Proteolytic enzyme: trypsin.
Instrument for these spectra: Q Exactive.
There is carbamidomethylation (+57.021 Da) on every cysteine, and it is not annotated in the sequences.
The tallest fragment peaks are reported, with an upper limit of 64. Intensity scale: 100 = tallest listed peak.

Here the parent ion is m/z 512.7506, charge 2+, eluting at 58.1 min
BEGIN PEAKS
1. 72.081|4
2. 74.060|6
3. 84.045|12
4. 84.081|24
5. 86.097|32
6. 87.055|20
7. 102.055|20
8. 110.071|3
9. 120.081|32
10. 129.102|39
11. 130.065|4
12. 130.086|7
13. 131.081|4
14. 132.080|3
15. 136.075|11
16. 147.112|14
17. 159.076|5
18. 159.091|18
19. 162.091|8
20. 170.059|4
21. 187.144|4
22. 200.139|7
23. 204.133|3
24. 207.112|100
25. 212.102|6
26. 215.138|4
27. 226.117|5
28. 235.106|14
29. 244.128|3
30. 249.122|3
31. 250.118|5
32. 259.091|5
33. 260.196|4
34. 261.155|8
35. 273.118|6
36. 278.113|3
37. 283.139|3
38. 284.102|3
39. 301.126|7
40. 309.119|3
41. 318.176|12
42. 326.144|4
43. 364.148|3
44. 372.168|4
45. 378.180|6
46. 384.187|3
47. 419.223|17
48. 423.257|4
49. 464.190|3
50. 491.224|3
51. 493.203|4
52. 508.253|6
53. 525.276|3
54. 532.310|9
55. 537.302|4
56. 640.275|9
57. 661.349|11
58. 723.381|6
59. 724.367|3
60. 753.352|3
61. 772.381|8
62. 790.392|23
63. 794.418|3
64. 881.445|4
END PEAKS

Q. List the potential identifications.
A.
1) SFEELTGNK - 0.99

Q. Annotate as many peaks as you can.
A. 74.060 is imm. T, 84.045 is imm. E-18, 84.081 is imm. K-17, 86.097 is imm. L/I, 87.055 is imm. N, 102.055 is imm. E, 120.081 is imm. F, 129.102 is y1-18, 130.086 is y1-17, 131.081 is internal TG-28, 147.112 is y1, 159.076 is internal TG, 187.144 is internal LT-28, 207.112 is a2, 215.138 is internal LT, 235.106 is b2, 244.128 is y2-17, 259.091 is internal EE, 261.155 is y2, 273.118 is internal TGN, 318.176 is y3, 364.148 is b3, 419.223 is y4, 532.310 is y5, 661.349 is y6, 772.381 is y7-18, 790.392 is y7

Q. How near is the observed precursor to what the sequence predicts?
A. By calculation the m/z is 512.7509, which means an error of -0.6 ppm.

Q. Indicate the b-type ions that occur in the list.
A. b2 and b3.

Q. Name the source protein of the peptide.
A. prostaglandin-endoperoxide synthase (MEDL_6265, A0A8S3Q8R8), residues 462 to 470 (shared; other genes: 1).

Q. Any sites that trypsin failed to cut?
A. Zero.